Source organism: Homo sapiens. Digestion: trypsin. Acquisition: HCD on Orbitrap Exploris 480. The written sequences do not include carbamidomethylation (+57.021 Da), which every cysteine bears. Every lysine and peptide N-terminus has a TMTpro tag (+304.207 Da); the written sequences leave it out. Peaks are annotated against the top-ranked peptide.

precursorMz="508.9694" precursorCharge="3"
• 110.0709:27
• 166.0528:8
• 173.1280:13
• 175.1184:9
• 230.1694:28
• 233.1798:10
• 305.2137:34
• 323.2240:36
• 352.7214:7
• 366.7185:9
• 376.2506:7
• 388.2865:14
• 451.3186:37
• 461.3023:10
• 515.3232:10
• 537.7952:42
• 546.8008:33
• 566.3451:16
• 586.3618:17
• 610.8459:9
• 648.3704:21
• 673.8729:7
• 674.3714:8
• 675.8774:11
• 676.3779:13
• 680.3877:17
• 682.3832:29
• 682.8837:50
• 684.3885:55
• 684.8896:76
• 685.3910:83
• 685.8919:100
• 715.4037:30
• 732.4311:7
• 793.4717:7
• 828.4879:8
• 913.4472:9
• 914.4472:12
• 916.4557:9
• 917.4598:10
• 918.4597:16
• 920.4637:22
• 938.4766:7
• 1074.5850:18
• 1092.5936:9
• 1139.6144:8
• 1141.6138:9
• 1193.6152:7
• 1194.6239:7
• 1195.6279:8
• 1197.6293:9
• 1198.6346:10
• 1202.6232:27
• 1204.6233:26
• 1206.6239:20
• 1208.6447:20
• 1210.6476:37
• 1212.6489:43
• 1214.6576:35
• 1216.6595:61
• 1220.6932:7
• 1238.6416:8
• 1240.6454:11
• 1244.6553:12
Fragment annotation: {"y1": 451.32, "y2": 566.35, "y3": 680.39, "y4": 793.47, "b1": 376.25, "b4": 732.43, "b4^2": 366.72, "b7": 1074.59, "b7^2": 537.80, "b2-NH3": 515.32, "b3-NH3": 586.36, "b4-NH3": 715.40, "b5-NH3": 828.49, "tag ion": 305.21}
Top candidate: ARAELNDK
Probability: 99%
Modifications: only the fixed ones
Elemental formula: C53[13C]14H115N15[15N]4O20
Theoretical neutral mass: 1523.8917 Da
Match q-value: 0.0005
Protein match: Myosin-11 (MYH11, P35749)
Position in protein: 1274-1281
Measured neutral mass: 1523.886 Da
Order not fixed by the main ion series: R2-E4